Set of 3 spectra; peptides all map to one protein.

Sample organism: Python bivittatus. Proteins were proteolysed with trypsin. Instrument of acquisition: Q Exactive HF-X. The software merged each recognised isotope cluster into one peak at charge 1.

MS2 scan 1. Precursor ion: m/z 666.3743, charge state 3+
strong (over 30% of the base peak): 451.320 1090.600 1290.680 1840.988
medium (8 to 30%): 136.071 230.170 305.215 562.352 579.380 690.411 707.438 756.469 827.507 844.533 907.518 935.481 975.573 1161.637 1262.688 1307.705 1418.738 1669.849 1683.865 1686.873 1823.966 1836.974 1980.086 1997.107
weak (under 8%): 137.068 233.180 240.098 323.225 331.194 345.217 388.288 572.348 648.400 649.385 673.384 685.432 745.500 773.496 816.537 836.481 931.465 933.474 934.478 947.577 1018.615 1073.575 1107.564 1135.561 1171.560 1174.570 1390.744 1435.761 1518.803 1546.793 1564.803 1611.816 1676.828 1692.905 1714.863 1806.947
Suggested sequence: (+304.21)-RQLAAMDAEQQK(+304.21) [secure, 99%]
Marked peaks: 305.22 = whole tag, 451.32 = y1, 562.35 = y2-NH3, 572.35 = b2-NH3, 579.38 = y2, 685.43 = b3-NH3, 690.41 = y3-NH3, 707.44 = y3, 745.50 = a4, 756.47 = b4-NH3, 773.50 = b4, 816.54 = a5, 827.51 = b5-NH3, 836.48 = y4, 844.53 = b5, 907.52 = y5, 947.58 = a6, 975.57 = b6, 1073.58 = b7-NH3, 1090.60 = b7, 1161.64 = b8, 1262.69 = a9, 1290.68 = b9, 1390.74 = y10-H2O, 1418.74 = b10, 1518.80 = y11-H2O, 1546.79 = b11, 1997.11 = precursor

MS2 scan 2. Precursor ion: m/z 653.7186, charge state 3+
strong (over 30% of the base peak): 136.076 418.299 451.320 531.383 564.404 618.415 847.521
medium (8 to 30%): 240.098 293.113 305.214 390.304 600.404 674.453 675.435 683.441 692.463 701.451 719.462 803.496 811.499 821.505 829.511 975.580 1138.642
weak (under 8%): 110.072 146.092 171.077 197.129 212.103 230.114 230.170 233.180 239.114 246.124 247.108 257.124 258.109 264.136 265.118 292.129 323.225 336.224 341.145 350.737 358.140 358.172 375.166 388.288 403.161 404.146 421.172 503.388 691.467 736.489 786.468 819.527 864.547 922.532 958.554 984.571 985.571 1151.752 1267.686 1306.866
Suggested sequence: (+304.21)-IISTQQYEQLK(+304.21) [secure, 99%]
Marked peaks: 136.08 = immonium Y, 212.10 = int TQ-H2O, 230.11 = int TQ, 240.10 = int EQ-H2O, 257.12 = int QQ, 258.11 = int EQ, 264.14 = int QY-CO, 265.12 = int YE-CO, 292.13 = int QY, 293.11 = int YE, 305.21 = whole tag, 358.17 = int TQQ, 390.30 = a1, 403.16 = int QYE-H2O, 418.30 = b1, 421.17 = int QYE, 451.32 = y1, 503.39 = a2, 531.38 = b2, 564.40 = y2, 600.40 = b3-H2O, 618.42 = b3, 674.45 = y3-H2O, 675.44 = y3-NH3, 691.47 = a4, 692.46 = y3, 701.45 = b4-H2O, 719.46 = b4, 803.50 = y4-H2O, 819.53 = a5, 821.51 = y4, 829.51 = b5-H2O, 847.52 = b5, 958.55 = b6-NH3, 975.58 = b6, 984.57 = y5, 1138.64 = b7, 1267.69 = b8

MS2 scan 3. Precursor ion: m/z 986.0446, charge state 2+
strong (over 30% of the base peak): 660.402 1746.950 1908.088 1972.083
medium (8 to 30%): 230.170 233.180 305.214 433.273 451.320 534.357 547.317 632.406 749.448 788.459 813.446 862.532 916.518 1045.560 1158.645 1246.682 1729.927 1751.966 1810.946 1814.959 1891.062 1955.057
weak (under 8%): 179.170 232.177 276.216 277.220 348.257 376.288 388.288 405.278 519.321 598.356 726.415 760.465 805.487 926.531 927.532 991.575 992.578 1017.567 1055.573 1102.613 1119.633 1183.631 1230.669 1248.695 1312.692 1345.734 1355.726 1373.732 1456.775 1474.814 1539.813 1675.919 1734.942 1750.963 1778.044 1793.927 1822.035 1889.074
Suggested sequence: (+304.21)-QNIQQELSQM(+15.99)K(+304.21) [secure, 99%]
Marked peaks: 305.21 = whole tag, 405.28 = a1, 433.27 = b1, 451.32 = y1, 519.32 = a2, 534.36 = y2-CH4SO, 547.32 = b2, 598.36 = y2, 632.41 = a3, 660.40 = b3, 726.42 = y3, 749.45 = y4-CH4SO, 760.47 = a4, 788.46 = b4, 813.45 = y4, 862.53 = y5-CH4SO, 916.52 = b5, 926.53 = y5, 991.58 = y6-CH4SO, 992.58 = y6-CH4SO M+1, 1017.57 = a6, 1045.56 = b6, 1055.57 = y6, 1119.63 = y7-CH4SO, 1158.65 = b7, 1183.63 = y7, 1345.73 = a9, 1355.73 = b9-H2O, 1373.73 = b9, 1456.78 = b10-CH4SO, 1474.81 = y10-CH4SO

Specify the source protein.
Plectin isoform X1 (LOC103048428, A0A9F3QTW4).